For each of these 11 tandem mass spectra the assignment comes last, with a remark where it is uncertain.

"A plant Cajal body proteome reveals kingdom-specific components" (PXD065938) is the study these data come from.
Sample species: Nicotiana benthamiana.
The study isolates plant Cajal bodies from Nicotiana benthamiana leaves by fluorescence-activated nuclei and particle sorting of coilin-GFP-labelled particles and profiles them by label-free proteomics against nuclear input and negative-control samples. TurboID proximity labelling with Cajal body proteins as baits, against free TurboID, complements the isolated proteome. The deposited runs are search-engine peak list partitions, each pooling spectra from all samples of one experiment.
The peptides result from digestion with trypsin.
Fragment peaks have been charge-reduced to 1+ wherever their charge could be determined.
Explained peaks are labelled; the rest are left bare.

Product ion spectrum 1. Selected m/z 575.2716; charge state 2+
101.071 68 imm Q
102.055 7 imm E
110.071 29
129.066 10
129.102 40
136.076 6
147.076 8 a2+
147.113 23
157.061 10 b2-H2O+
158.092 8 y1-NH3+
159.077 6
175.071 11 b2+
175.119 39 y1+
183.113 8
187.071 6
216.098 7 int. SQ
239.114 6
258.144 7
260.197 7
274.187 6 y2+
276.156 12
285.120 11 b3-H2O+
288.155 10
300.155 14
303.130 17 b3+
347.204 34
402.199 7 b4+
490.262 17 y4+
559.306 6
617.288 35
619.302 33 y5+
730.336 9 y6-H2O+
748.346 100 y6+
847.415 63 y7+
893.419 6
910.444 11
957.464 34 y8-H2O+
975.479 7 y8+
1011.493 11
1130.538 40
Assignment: SSQVEESEVR
Chance of being right: 99%
Share of listed intensity explained: 59%
Bond coverage: 7 of 9
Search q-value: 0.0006

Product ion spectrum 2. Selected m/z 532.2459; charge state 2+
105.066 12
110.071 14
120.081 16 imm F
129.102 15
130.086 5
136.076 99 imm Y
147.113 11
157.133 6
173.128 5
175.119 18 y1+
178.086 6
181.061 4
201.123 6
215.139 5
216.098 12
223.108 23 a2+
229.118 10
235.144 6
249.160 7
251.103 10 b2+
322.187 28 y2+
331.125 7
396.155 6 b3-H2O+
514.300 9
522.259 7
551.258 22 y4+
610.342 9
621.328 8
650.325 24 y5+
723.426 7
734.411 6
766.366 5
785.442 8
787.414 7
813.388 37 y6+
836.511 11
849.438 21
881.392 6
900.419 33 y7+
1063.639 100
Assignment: YSYVNDFR
Chance of being right: 99%
Share of listed intensity explained: 49%
Bond coverage: 6 of 7
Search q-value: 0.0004

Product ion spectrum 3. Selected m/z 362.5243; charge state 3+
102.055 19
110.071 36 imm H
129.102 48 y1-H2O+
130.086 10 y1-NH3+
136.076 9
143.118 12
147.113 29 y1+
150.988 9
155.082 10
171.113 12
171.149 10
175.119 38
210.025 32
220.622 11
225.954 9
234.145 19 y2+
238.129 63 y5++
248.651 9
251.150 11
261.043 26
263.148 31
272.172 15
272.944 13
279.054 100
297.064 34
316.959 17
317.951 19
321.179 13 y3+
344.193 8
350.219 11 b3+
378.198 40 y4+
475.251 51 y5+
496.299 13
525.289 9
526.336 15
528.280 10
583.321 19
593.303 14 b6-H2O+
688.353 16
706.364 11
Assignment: VLHSSSPGSSK
Chance of being right: 99%
Share of listed intensity explained: 38%
Bond coverage: 6 of 10
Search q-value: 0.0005

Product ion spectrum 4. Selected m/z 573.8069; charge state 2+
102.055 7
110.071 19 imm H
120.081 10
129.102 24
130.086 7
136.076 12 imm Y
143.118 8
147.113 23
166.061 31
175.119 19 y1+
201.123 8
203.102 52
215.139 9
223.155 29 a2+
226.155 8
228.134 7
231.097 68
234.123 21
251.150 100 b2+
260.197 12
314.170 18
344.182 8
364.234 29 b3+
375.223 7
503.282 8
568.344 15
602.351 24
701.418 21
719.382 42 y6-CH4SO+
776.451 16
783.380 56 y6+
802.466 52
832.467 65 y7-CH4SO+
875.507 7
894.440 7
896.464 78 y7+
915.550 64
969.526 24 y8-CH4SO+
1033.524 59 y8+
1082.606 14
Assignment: LHLGYM(+15.99)QIR
Chance of being right: 99%
Share of listed intensity explained: 49%
Bond coverage: 4 of 8
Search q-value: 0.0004

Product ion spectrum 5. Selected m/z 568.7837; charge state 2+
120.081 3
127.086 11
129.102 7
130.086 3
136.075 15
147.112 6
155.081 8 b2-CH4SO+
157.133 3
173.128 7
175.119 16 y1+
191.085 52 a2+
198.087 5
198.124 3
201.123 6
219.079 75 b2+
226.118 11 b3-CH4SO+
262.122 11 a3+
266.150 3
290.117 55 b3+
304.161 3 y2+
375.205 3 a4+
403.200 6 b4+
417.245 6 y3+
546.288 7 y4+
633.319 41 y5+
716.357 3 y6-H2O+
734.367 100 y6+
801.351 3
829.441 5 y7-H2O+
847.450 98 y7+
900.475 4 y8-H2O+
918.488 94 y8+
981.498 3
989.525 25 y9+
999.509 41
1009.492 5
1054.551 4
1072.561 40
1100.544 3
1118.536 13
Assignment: M(+15.99)AALTSEIER
Chance of being right: 99%
Share of listed intensity explained: 77%
Bond coverage: 9 of 9
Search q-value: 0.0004

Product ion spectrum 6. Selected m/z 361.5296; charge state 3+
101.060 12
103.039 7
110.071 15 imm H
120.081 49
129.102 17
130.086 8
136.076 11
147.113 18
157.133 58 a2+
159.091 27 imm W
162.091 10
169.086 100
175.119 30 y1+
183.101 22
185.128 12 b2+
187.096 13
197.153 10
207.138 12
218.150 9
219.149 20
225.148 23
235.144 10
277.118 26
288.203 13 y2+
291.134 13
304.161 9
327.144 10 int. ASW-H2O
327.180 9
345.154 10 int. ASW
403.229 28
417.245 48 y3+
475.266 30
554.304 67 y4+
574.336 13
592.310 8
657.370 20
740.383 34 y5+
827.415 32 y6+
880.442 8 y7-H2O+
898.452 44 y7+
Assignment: AIASWHEIR
Chance of being right: 99%
Share of listed intensity explained: 45%
Bond coverage: 7 of 8
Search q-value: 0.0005

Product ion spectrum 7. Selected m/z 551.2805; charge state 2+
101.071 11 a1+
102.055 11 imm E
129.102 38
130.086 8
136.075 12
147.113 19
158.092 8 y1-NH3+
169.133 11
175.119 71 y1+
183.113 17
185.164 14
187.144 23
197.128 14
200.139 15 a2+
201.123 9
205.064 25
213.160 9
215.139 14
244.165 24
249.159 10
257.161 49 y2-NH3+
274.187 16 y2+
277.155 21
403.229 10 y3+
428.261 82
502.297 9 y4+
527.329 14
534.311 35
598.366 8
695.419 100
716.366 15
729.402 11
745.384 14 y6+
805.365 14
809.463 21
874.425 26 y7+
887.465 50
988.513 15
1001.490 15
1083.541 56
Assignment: QVENEVEVR
Chance of being right: 99%
Share of listed intensity explained: 26%
Bond coverage: 6 of 8
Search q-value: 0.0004

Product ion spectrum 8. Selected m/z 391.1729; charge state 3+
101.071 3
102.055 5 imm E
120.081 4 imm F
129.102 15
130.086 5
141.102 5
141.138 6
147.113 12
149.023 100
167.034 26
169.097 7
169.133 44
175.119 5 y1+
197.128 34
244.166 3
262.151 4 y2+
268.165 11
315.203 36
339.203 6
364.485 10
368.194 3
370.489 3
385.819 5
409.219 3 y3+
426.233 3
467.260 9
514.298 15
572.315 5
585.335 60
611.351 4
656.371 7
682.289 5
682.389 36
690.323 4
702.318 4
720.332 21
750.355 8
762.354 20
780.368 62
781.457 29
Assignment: NEDKM(+15.99)EFSR
Chance of being right: 90%
Share of listed intensity explained: 3%
Bond coverage: 3 of 8
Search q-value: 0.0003

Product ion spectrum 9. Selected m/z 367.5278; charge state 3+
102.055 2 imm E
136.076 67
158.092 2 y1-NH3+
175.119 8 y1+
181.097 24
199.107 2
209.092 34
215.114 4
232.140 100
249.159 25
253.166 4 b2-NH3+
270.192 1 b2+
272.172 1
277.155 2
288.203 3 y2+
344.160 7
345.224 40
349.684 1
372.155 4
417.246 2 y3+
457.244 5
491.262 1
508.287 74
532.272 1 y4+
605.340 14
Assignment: LRPSDDELR
Chance of being right: 90%
Share of listed intensity explained: 5%
Bond coverage: 5 of 8
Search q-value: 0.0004

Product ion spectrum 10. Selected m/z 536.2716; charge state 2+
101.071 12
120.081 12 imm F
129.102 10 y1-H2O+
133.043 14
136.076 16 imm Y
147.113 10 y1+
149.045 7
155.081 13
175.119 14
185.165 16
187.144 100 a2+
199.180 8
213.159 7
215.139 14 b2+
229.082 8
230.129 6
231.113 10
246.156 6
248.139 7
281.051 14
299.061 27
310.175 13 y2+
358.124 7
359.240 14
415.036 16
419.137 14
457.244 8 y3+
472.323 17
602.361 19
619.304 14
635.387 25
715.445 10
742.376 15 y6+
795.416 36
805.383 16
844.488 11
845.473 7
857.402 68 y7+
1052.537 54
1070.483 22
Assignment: TLDGDLFYK
Chance of being right: 99%
Share of listed intensity explained: 37%
Bond coverage: 5 of 8
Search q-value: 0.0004

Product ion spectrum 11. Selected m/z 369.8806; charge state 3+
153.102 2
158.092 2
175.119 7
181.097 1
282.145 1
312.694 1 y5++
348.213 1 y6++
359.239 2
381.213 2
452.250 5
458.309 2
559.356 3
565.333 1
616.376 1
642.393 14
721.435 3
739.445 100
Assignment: AAQAAALHLNK
Chance of being right: 60%
Other contenders: other (40%)